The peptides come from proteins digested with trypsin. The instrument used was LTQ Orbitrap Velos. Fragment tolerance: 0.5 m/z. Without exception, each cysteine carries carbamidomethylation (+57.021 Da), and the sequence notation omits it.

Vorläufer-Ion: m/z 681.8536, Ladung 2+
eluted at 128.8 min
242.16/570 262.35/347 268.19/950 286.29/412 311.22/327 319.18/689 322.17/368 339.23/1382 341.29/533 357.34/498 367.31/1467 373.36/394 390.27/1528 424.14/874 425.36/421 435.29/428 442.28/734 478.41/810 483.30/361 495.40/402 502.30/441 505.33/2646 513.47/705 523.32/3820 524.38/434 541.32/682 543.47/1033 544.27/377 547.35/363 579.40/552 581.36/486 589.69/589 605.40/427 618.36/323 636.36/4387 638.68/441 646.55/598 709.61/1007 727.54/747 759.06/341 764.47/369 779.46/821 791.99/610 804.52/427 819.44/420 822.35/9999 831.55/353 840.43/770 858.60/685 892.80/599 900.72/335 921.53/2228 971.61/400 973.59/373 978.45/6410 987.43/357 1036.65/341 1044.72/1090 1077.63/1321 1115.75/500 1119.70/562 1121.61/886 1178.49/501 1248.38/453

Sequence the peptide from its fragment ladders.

From precursor m/z 681.8536 and charge 2+, the neutral mass comes to 1361.693 Da.

y series, read from the C-terminus, beginning at water plus a proton (19.018):
y2 262.35: +243.33 = a gap, perhaps D + K/Q, or E + N, or G + W, or R + S
y3 319.18: +56.83 = G
y4 390.27: +71.09 = A
y5 505.33: +115.06 = D
y6 636.36: +131.03 = M
y7 822.35: +185.99 = W
y8 921.53: +99.18 = V
y9 978.45: +56.92 = G
y10 1077.63: +99.18 = V
y11 1178.49: +100.86 = T
From the last y ion to the whole peptide (MH+): 184.21 = a gap, perhaps A + L/I, or P + S

b-ion series, N-terminus onward, starting at 1.007 (a proton):
b ion 286.29: +285.28 = a gap, perhaps E + R, or V + W
b ion 442.28: +155.99 = a gap, perhaps R, or G + V
b ion 541.32: +99.04 = V
b ion 727.54: +186.22 = W
b ion 858.60: +131.06 = M
b ion 973.59: +114.99 = D
b ion 1044.72: +71.13 = A
Remainder from the last b ion to MH+ minus water: 299.97 = a gap, perhaps H + Y, or N + W

These steps get as far as (184.21 Da)TVGVWMDAG(243.33 Da), leaving the gaps open.

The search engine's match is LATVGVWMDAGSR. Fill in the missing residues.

The gap of 184.21 is LA, calculated 184.121.
The gap of 243.33 is SR, calculated 243.133.
Calculated mass 1361.676 Da; observed 1361.693 Da.

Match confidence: firm
Fragment matches: y7 = 822.35, y9 = 978.45, y6 = 636.36, b6-H2O = 523.32, y5 = 505.33, y8 = 921.53, y4 = 390.27, b4-H2O = 367.31, y10 = 1077.63, b10 = 1044.72, b7-H2O = 709.61, b3-H2O = 268.19, b5-H2O = 424.14, b8-H2O = 840.43, b7 = 727.54, b5 = 442.28, a6 = 513.47, y3 = 319.18, b8 = 858.60, b6 = 541.32, y11 = 1178.49, a4 = 357.34, b6-H2O isotope = 524.38, y7-H2O = 804.52, b3 = 286.29, y4-NH3 = 373.36, b9 = 973.59, y2 = 262.35, y6-H2O = 618.36